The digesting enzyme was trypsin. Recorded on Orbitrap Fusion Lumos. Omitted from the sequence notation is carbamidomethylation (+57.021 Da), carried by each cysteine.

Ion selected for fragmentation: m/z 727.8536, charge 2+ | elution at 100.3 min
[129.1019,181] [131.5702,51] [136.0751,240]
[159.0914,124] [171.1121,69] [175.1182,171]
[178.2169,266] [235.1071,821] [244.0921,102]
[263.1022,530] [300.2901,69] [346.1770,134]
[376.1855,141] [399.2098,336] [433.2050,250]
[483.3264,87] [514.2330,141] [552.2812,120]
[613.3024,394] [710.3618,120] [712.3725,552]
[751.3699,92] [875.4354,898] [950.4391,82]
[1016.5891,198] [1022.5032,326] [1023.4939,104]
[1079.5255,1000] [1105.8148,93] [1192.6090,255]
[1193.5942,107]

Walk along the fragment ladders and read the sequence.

The precursor sits at m/z 727.8536 with charge 2+, so the neutral mass is 1453.693 Da.

y ladder (C-terminus first), start = water + proton (19.018):
y1 175.1182: +156.1004 = R
y3 399.2098: +224.0916 = tentatively H + S, order unknown
y4 514.2330: +115.0232 = D
y5 613.3024: +99.0694 = V
y6 712.3725: +99.0701 = V
y7 875.4354: +163.0629 = Y
y8 1022.5032: +147.0678 = F
y9 1079.5255: +57.0223 = G
y10 1192.6090: +113.0835 = L/I
What remains between the final y ion and the whole peptide (MH+)? 262.09 = tentatively D + F, or M + M, order unknown

b ladder, read from the N-terminal end, beginning with a proton (1.007):
b2 263.1022: +262.0949 = tentatively D + F, or M + M, order unknown
b3 376.1855: +113.0833 = L/I
b4 433.2050: +57.0195 = G

From these steps alone: <262.0949>LGFYVVD<224.0916>R. L stands for leucine or isoleucine, which have the same mass.

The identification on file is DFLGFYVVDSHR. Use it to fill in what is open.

262.0949 Da is DF, whose residues add up to 262.095.
224.0916 Da is SH, whose residues add up to 224.091.
Calculated mass 1453.699 Da; observed 1453.693 Da.

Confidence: 99%
Ions assigned:
| m/z | ion |
|---|---|
| 175.12 | y1 |
| 399.21 | y3 |
| 514.23 | y4 |
| 613.30 | y5 |
| 712.37 | y6 |
| 875.44 | y7 |
| 1022.50 | y8 |
| 1079.53 | y9 |
| 1192.61 | y10 |
| 263.10 | b2 |
| 376.19 | b3 |
| 433.21 | b4 |
| 235.11 | a2 |
| 171.11 | internal LG |
| 136.08 | Imm-Y |